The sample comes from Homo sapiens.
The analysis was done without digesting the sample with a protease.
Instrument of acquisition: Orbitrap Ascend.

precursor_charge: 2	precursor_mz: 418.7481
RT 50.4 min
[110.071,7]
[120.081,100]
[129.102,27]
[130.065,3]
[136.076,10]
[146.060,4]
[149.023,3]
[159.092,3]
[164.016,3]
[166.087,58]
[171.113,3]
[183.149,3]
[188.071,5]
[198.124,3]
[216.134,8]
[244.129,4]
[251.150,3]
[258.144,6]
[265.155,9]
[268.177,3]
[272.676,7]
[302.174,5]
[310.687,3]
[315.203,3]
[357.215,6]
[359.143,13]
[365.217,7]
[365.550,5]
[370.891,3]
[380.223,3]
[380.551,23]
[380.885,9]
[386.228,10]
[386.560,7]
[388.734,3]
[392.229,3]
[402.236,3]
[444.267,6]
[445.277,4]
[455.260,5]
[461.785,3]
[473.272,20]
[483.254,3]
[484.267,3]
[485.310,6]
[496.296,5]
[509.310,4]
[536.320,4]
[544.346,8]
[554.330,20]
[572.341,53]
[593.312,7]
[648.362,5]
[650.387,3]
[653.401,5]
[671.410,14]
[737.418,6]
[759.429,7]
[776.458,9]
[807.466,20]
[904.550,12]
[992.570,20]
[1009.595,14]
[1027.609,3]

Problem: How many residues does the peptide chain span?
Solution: Peptide length = 8 residues.

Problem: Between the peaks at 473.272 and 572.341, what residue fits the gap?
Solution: The residue mass of valine (V) is 99.068, which matches the gap of 99.069.

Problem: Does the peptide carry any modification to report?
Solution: None.

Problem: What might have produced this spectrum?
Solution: VSKSAVVF
Confidence: secure

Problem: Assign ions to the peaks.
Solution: 120.08 = immonium F, 166.09 = y_1, 171.11 = int(AV), 198.12 = int(SK-H2O), 216.13 = int(SK), 258.14 = int(SAV), 265.16 = y_2, 315.20 = b_3, 357.22 = int(SAVV), 402.24 = b_4, 445.28 = a_5, 455.26 = b_5-H2O, 473.27 = b_5, 544.35 = a_6, 554.33 = b_6-H2O, 572.34 = b_6, 650.39 = y_6, 653.40 = b_7-H2O, 671.41 = b_7, 737.42 = y_7

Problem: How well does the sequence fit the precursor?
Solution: The error is +1.5 ppm relative to the theoretical m/z of 418.7475.